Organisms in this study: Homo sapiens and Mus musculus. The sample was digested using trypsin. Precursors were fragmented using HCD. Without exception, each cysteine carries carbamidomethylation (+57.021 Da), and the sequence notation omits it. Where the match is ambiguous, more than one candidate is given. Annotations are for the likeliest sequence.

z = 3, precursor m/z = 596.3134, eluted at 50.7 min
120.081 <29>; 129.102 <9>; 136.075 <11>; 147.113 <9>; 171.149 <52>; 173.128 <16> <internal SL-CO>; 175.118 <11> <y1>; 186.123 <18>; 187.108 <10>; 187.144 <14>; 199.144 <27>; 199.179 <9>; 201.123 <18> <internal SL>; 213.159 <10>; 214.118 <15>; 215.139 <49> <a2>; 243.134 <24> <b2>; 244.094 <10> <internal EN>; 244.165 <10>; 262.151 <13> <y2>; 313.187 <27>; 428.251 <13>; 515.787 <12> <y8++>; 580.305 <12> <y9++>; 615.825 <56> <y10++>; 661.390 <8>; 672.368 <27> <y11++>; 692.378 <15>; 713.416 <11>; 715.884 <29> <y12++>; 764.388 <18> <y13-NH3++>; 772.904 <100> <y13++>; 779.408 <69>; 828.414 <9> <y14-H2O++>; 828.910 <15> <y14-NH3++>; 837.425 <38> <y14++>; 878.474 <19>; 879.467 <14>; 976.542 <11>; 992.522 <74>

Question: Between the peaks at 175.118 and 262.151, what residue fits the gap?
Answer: The separation is 87.033, consistent with serine (S) at residue mass 87.032.

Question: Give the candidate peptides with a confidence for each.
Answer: LENSLAELEQLRESR (confidence 0.99)
Likely co-fragmented peptide: VVNVSSMVSLR [z=2] - b2 199.144, b3 313.187, y6 692.378, y7 779.408, y8 878.474, y9 992.522